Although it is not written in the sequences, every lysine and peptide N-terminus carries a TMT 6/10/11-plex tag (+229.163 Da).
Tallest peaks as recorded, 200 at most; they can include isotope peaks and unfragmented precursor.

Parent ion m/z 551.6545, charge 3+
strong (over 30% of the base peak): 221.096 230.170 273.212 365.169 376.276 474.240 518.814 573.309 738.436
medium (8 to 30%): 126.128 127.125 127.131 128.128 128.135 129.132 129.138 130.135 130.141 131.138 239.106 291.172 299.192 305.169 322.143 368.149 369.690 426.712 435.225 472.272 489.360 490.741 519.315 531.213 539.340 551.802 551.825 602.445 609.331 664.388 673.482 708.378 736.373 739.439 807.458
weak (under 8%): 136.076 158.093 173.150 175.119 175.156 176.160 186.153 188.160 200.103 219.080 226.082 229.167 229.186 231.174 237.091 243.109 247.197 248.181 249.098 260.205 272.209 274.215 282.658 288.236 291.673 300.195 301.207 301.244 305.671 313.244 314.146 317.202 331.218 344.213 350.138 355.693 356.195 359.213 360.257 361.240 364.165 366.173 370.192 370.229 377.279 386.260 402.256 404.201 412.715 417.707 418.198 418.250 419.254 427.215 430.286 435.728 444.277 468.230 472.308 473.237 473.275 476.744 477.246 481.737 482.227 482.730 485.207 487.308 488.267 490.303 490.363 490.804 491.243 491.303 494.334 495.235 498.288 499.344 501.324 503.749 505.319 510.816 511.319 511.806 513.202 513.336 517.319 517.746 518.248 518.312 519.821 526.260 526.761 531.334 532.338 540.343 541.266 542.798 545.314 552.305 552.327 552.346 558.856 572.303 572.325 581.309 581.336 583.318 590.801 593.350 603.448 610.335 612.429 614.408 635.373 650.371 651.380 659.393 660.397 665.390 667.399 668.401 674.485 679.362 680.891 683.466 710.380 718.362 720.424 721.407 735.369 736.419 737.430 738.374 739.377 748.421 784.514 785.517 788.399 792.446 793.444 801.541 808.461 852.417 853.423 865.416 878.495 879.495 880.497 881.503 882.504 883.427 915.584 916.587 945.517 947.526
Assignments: whole tag (230.17) | y1 (376.28) | y2 (489.36) | reporter ion (127.13) | b2 (472.27) | reporter ion (126.13) | reporter ion (128.14) | reporter ion (129.14) | reporter ion (128.13) | reporter ion (130.14) | reporter ion (127.13) | y3 (602.45) | reporter ion (131.14) | b5^2 (426.71) | reporter ion (129.13) | reporter ion (130.14) | b6^2 (490.74) | b4^2 (369.69) | y4 (673.48) | b3 (609.33) | b3^2 (305.17) | b6-NH3^2 (482.23) | b7^2 (526.26) | b6^2 M+1 (491.24) | y2 M+1 (490.36) | b5^2 M+1 (427.22) | y1 M+1 (377.28) | b1 (344.21) | a2 (444.28) | a3 (581.34) | b4 (738.37) | b4^2 M+1 (370.19) | y3 M+1 (603.45) | y4 M+1 (674.49) | whole tag M+1 (231.17) | b5 (852.42) | b7-NH3^2 (517.75) | b2 M+1 (473.28) | b7^2 M+1 (526.76) | b6-NH3^2 M+1 (482.73) | y5-NH3 (784.51) | y5 (801.54) | b3 M+1 (610.34) | b3^2 M+1 (305.67) | y6 (915.58) | b5-NH3^2 (418.20) | b6-H2O^2 (481.74) | b5-H2O^2 (417.71) | b7-NH3^2 M+1 (518.25) | a4 (710.38) | b4 M+1 (739.38) | b5 M+1 (853.42) | y6 M+1 (916.59) | y5-NH3 M+1 (785.52) | int(NQA) (314.15)
Candidates:
* NQHENQAILK - almost certain
Modifications: only the fixed ones | Mass error: +0.3 ppm | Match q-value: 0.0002 | Protein: Large ribosomal subunit protein eL33 (RpL35A, Q9VNB9) | Protein positions: 65-74 | Neutral mass: 1651.942 Da | Residues whose order the peaks leave open: none

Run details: The sample was sourced from Drosophila melanogaster. Sample conditions: run type: fraction series; strain: w1118; material: thorax (skeletal muscle), male; mixed conditions: age 1 week and 8 weeks; fraction: 14. Proteins were cut into peptides with trypsin. MS/MS on Orbitrap Fusion, fragmentation by HCD.